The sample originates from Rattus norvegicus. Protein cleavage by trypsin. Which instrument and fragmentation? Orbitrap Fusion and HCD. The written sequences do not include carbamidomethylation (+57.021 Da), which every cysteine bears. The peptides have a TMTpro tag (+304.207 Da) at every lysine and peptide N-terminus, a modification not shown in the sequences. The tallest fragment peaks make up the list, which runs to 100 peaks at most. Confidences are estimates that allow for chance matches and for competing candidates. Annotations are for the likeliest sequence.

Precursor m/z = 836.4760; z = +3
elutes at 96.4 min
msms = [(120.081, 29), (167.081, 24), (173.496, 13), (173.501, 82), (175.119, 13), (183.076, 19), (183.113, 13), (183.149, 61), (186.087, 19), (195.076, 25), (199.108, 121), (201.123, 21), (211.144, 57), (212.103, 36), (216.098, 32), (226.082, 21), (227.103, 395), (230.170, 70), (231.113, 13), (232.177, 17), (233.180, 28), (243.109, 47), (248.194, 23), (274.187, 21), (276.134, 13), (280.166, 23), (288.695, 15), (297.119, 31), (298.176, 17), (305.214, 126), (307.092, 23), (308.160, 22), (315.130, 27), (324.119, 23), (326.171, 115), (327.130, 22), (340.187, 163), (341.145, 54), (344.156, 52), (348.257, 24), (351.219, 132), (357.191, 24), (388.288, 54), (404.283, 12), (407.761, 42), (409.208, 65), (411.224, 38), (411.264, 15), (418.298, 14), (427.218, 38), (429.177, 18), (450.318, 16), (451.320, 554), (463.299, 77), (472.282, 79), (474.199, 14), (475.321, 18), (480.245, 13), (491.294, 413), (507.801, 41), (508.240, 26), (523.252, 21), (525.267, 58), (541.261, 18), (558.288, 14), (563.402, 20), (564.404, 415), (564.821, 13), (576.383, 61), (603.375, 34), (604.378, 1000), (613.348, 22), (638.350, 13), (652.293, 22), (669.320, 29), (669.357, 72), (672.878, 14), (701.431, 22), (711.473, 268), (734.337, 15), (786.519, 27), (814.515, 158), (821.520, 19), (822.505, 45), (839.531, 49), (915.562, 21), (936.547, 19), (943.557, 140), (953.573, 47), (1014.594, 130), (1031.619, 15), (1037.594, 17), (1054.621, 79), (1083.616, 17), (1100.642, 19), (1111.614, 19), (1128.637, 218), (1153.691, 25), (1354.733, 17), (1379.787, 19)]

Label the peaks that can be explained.
b2 604.378; y1 451.320; y2 564.404; b1 491.294; int(PE) 227.103; y3 711.473; b7 1128.637; int(PLE) 340.187; b4 814.515; b5 943.557; b6 1014.594; whole tag 305.214; int(PE-CO) 199.108; int(PEV) 326.171; y6 1054.621; a1 463.299; int(LP-CO) 183.149; a2 576.383; int(PLEAN) 525.267; int(LP) 211.144; int(NPE) 341.145; int(TNQ) 344.156; y4 839.531; int(NQ) 243.109; y5 953.573; y4-NH3 822.505; int(PLEA) 411.224; int(PEVT) 427.218; int(NP) 212.103; int(TN) 216.098; int(EAN-H2O) 297.119; F immonium 120.081; int(PEVTNQ) 669.320; int(EAN) 315.130; a4 786.519; y7 1153.691; int(PEV-H2O) 308.160; b3 701.431; a5 915.562; int(VT) 201.123; int(AN) 186.087; y4-H2O 821.520; y5-NH3 936.547; b7-NH3 1111.614; y9 1379.787; a7 1100.642; int(PEVTN) 541.261; y6-NH3 1037.594; b9 1354.733; int(VT-H2O) 183.113; int(QF) 276.134

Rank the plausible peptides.
WLPLEANPEVTNQFLK
Assignment confidence: 99%

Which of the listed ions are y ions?
y1, y2, y3, y4, y5, y6, y7 and y9.

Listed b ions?
b1, b2, b3, b4, b5, b6, b7 and b9.